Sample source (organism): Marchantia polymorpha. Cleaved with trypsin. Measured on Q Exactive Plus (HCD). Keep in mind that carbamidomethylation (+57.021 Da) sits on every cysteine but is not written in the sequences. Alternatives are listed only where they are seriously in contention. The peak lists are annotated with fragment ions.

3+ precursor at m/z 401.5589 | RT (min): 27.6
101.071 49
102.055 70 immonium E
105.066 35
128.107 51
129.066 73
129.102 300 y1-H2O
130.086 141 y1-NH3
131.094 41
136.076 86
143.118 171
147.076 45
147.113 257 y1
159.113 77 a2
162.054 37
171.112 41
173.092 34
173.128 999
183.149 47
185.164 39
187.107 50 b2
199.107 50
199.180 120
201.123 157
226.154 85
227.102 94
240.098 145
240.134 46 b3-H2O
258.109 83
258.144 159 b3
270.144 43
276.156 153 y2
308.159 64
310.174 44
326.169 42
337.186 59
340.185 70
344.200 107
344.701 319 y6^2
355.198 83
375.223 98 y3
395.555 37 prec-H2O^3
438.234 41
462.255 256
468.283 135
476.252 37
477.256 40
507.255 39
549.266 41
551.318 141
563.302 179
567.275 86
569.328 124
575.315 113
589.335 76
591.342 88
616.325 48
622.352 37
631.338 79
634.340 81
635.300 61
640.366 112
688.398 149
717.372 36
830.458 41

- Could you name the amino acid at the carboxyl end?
  Lysine, written K.

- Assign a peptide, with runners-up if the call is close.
  VSASGIVVDVEK
Confidence: confident

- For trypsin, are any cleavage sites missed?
  No missed cleavages.